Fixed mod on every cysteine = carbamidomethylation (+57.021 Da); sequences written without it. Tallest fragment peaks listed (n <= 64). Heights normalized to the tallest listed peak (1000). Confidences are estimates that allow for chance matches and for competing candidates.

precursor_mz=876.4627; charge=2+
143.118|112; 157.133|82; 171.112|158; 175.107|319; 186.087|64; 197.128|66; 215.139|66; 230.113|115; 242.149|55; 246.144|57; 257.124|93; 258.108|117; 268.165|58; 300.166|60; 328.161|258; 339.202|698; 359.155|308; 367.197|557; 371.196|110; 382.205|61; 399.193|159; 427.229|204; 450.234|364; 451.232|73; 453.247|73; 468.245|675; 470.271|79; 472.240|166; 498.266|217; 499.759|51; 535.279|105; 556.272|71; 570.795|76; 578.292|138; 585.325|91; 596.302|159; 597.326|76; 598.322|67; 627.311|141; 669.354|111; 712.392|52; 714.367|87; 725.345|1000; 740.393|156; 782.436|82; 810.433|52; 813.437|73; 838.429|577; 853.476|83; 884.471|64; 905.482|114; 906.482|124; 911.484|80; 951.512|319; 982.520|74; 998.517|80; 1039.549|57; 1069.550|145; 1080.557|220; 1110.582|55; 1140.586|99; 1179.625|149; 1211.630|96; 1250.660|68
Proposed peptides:
  [Gln->pyro-Glu]-QAAITQEILEVAGGAAAVG | confident
Modifications: cyclisation to pyroglutamate on the N-terminus; Chemical formula: C76H126N20O27; Explained intensity: 64%; Cleavages seen: 11 of 18; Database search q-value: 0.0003; Measured neutral mass: 1750.911 Da; Stretches of unproven order: Q1-I4, G13-A16, V18-G19
Fragment ions: y2 175.107, y3 246.144, b4 367.197, b5 468.245, b6 596.302, b7 725.345, b8 838.429, b9 951.512, b10 1080.557, b11 1179.625, b12 1250.660, b5-H2O 450.234, b6-H2O 578.292, a4 339.202, a8 810.433, int(VA-CO) 143.118, int(VA) 171.112, int(AGG) 186.087, int(IT-H2O) 197.128, int(IT) 215.139, int(TQ) 230.113, int(AAV) 242.149, int(AGGA) 257.124, int(QE) 258.108, int(TQE) 359.155, int(ITQE) 472.240

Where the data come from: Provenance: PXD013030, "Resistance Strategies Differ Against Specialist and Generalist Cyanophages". Proteolysis was carried out with trypsin. The mass spectrometer used was Q Exactive, with HCD as the fragmentation method.